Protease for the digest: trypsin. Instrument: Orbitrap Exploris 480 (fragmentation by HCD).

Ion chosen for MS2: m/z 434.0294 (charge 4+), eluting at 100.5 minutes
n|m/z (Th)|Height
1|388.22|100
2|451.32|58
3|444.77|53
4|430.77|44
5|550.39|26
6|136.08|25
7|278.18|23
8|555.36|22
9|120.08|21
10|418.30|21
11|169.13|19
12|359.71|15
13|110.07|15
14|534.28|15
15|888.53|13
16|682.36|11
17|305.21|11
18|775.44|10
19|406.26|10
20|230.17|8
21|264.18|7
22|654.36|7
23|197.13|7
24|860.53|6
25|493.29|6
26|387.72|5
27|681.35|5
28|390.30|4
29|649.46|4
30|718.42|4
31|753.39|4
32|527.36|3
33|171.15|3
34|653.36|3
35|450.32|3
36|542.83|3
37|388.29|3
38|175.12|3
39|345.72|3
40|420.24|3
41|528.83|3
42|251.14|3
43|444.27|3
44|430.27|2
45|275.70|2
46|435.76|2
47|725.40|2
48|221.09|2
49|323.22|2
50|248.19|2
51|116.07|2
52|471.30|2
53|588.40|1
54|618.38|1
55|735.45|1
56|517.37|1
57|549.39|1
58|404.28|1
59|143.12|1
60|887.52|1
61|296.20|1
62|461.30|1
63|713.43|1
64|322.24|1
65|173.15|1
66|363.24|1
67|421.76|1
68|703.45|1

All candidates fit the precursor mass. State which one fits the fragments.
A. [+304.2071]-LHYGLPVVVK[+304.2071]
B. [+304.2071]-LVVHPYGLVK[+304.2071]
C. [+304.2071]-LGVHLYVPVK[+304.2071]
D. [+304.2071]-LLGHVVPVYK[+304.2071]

Answer A: [+304.2071]-LHYGLPVVVK[+304.2071].

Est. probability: 99%
Fragment ions: 451.32 -> y1 +K[+304.2071], 550.39 -> y2 +V, 275.70 -> y2^2, 649.46 -> y3 +V, 418.30 -> b1 +[+304.2071]-L, 555.36 -> b2 +H, 278.18 -> b2^2, 718.42 -> b3 +Y, 359.71 -> b3^2, 775.44 -> b4 +G, 388.22 -> b4^2, 888.53 -> b5 +L, 444.77 -> b5^2, 493.29 -> b6^2 +P, 542.83 -> b7^2 +V, 435.76 -> b5-18^2, 390.30 -> a1, 527.36 -> a2, 860.53 -> a5, 169.13 -> int(PV-28), 197.13 -> int(PV), 221.09 -> int(YG), 296.20 -> int(PVV), 110.07 -> imm(H), 136.08 -> imm(Y), 305.21 -> cleaved tag